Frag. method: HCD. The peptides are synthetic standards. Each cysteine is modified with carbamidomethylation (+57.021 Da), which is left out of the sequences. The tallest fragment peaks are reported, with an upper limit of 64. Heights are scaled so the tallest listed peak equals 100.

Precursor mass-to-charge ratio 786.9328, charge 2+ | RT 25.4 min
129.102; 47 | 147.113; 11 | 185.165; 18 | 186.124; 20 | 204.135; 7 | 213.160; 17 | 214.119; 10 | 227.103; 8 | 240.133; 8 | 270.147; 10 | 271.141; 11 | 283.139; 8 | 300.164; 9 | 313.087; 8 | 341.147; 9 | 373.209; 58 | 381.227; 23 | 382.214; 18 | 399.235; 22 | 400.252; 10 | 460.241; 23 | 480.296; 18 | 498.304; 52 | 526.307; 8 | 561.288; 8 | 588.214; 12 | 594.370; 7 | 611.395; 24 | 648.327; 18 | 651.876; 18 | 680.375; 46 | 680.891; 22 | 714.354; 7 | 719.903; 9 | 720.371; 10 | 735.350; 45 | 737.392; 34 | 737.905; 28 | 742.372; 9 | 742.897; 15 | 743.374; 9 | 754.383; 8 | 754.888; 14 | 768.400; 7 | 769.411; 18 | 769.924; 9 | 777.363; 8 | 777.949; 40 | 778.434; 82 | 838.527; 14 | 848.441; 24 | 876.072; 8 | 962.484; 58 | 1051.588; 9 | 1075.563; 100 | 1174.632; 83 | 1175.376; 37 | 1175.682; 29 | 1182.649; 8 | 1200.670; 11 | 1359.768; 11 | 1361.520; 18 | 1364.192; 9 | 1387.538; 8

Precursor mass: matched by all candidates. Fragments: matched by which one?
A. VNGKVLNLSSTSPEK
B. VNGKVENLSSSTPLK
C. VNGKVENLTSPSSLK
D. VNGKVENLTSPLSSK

A; VNGKVLNLSSTSPEK. The number of matched b and y ions is 21 for A, 11 for B, 11 for C and 11 for D.

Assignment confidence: 0.99
Peak annotations:
m/z 129.102: y1-H2O
m/z 147.113: y1
m/z 185.165: int. VL-CO
m/z 186.124: a2
m/z 213.160: int. VL
m/z 214.119: b2
m/z 227.103: int. PE
m/z 271.141: b3
m/z 300.164: int. NGK
m/z 373.209: y3
m/z 381.227: b4-H2O
m/z 382.214: b4-NH3
m/z 399.235: b4
m/z 460.241: y4
m/z 480.296: b5-H2O
m/z 498.304: b5
m/z 561.288: y5
m/z 594.370: b6-NH3
m/z 611.395: b6
m/z 648.327: y6
m/z 651.876: y12(2+)
m/z 680.375: y13(2+)
m/z 735.350: y7
m/z 737.392: y14(2+)
m/z 778.434: precursor-NH3(2+)
m/z 838.527: b8
m/z 848.441: y8
m/z 962.484: y9
m/z 1075.563: y10
m/z 1174.632: y11
m/z 1182.649: b12-H2O
m/z 1200.670: b12
m/z 1359.768: y13